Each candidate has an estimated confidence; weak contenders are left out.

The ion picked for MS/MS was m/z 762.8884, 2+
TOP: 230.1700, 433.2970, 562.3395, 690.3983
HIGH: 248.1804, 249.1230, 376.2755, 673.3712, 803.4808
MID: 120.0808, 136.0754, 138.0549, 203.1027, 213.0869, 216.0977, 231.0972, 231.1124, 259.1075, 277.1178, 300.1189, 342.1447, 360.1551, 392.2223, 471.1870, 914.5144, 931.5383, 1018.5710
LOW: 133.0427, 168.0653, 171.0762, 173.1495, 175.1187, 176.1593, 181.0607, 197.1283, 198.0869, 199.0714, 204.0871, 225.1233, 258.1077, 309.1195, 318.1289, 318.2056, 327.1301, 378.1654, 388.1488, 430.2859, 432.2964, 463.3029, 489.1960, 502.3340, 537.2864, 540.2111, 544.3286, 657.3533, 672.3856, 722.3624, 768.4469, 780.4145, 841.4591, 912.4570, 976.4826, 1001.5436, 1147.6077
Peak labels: 120.0808 imm. F | 198.0869 internal SQ-H2O | 203.1027 internal TE-CO | 213.0869 internal TE-H2O | 216.0977 internal SQ | 230.1700 whole tag | 231.0972 internal TE | 249.1230 a2 | 258.1077 internal QE | 259.1075 b2-H2O | 277.1178 b2 | 300.1189 internal TES-H2O | 318.1289 internal TES | 360.1551 b3-H2O | 376.2755 y1 | 378.1654 b3 | 433.2970 y2 | 489.1960 b4-H2O | 544.3286 y3-H2O | 562.3395 y3 | 672.3856 y4-H2O | 673.3712 y4-NH3 | 690.3983 y4 | 803.4808 y5 | 914.5144 y6-NH3 | 931.5383 y6 | 1001.5436 y7-NH3 | 1018.5710 y7 | 1147.6077 y8
Rank 1: EFTESQLQEGK(tmt) (very strong)
Theoretical neutral mass: 1523.7670 Da
Precursor error: -3.1 ppm
Share of listed intensity explained: 75%
Bonds covered: 9 of 10
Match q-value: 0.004
From protein: Transgelin (TAGLN, Q01995)
Protein positions: 162-172

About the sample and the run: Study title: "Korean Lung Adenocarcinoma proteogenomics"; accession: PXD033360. Species of origin: Homo sapiens. enzyme=trypsin. The spectra come from Q Exactive, and fragmentation was by HCD.